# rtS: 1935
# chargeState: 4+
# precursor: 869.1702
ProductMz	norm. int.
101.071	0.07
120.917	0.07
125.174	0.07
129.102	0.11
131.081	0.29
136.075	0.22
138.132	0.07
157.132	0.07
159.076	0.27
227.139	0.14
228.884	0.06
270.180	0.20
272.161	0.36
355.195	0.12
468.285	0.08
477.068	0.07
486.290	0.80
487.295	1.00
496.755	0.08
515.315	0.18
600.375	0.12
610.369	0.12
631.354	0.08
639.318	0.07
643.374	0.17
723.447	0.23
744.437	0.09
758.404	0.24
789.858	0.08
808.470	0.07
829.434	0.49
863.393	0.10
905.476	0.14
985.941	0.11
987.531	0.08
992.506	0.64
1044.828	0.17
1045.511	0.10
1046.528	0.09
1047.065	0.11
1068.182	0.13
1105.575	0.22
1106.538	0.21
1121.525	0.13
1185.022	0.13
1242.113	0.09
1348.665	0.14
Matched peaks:
y5	515.315
y6	643.374
y7	758.404
y8	829.434
y9	992.506
y9++	496.755
y10	1105.575
y12	1348.665
y28+++	1068.182
b2	159.076
b3	272.161
b21++	1185.022
y1-H2O	129.102
b7-H2O	639.318
a2	131.081
int. PEK	355.195
imm(Q)	101.071
imm(Y)	136.075
Sequences that fit:
#1 SALANAENNHNMDPEKLYIDQIYADQGPTLK	90%
PTMs: none
Chemical formula: C150H233N41O52S
Calculated mass: 3472.6569 Da
Precursor error: -1.5 ppm
Bonds covered: 9 of 30
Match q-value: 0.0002
Organism: Eubacterium maltosivorans
Precursor neutral mass: 3472.652 Da
Order taken from the database: S1-A2, A4-I19, D20-Q21, G27-K31

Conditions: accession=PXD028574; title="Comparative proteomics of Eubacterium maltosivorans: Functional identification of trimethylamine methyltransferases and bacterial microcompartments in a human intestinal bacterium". Sampled organism(s): Eubacterium maltosivorans. Sample conditions: material: cells; medium: basal medium with 2.5 g/L peptone and 2.5 g/L yeast extract; time: late exponential phase. Proteins were digested with trypsin. The peptide ions were fragmented by HCD; the mass spectrometer was Orbitrap Exploris 480.